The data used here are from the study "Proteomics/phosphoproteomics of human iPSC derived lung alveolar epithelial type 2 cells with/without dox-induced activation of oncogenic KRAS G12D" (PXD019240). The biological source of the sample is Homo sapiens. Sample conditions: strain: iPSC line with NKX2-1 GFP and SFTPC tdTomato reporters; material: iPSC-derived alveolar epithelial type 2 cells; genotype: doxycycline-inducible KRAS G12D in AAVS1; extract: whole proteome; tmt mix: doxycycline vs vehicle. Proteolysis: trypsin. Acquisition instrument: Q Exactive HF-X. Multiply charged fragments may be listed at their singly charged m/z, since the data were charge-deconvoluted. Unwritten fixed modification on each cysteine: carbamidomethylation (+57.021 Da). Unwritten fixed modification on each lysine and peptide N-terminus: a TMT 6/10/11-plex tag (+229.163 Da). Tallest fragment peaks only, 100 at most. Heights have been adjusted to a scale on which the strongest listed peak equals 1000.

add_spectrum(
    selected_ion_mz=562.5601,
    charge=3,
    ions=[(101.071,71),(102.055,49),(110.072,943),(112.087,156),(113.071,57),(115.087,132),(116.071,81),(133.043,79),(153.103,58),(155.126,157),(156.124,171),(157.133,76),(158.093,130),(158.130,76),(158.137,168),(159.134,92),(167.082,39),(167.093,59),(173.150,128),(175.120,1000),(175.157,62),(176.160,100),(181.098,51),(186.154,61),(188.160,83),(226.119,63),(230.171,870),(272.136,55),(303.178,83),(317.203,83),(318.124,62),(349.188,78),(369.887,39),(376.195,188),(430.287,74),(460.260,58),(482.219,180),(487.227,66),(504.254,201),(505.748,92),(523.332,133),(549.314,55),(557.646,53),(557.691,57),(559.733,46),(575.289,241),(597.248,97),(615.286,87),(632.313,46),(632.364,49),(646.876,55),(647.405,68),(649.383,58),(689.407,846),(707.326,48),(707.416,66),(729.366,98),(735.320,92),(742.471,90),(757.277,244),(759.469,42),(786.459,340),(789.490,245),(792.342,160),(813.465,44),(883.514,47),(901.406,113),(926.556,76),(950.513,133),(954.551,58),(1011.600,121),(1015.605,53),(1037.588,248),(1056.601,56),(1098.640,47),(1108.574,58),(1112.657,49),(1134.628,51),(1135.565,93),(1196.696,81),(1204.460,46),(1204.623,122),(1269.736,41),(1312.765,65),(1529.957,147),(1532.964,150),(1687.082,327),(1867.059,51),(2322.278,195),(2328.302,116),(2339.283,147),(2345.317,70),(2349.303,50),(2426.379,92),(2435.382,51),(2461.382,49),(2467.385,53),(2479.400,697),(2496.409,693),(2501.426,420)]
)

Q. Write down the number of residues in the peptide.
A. Peptide length = 11 residues.

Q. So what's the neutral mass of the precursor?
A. Mass (neutral) 1684.658 Da, computed as (m/z − 1.00728) × 3.

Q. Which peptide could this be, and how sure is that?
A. TEDCGHCDFCR (prob. 99%)

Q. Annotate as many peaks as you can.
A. 175.120 = y1; 110.072 = H immonium; 230.171 = tag ion; 757.277 = y5; 575.289 = b3; 482.219 = y3; 792.342 = b5; 112.087 = R-NH3 immonium; 158.093 = y1-NH3; 597.248 = y4; 735.320 = b4; 133.043 = C(cam) immonium; 318.124 = y2-NH3; 460.260 = b2; 102.055 = E immonium; 707.326 = a4; 1204.460 = b8